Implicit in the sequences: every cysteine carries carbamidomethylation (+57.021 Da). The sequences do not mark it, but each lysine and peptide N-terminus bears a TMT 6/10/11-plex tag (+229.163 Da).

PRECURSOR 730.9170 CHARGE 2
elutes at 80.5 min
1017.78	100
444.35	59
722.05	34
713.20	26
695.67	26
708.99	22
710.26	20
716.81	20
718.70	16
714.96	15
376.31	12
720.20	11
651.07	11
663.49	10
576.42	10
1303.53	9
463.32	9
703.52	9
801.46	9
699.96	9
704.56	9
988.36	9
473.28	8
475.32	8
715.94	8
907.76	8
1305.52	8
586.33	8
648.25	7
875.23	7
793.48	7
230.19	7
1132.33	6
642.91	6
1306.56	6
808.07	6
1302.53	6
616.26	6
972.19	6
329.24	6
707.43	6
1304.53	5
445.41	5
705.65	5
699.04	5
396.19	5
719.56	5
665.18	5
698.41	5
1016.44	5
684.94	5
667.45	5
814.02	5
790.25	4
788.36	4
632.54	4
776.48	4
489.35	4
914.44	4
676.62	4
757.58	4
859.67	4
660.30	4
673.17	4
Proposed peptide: NQLCEIPK as its M+1 isotope
Confidence: very low, 15%
Could also be: N(+0.98)QLCEIPK [very low, 15%]; NELSGALTGLTR [very low, 10%]; NQ(+0.98)LCEIPK [very low, 5%]
Precursor neutral mass: 1459.819 Da (M+1 peak)
Peaks accounted for for the leading candidate:
ion	m/z
a2	444.35
y1	376.31
y6	988.36
y2	473.28
y3	586.33
y4-NH3	698.41

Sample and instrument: Material from Homo sapiens was analysed. Sample details: run type: fraction series; material: hiPSC-derived pancreatic endocrine cells and adult pancreatic islets (mixed in TMT pool); extract: basic pH reversed-phase peptide fraction. Protease for the digest: trypsin. Spectra were acquired by CID fragmentation; the instrument was Orbitrap Fusion. Fragment tolerance: 0.5 m/z.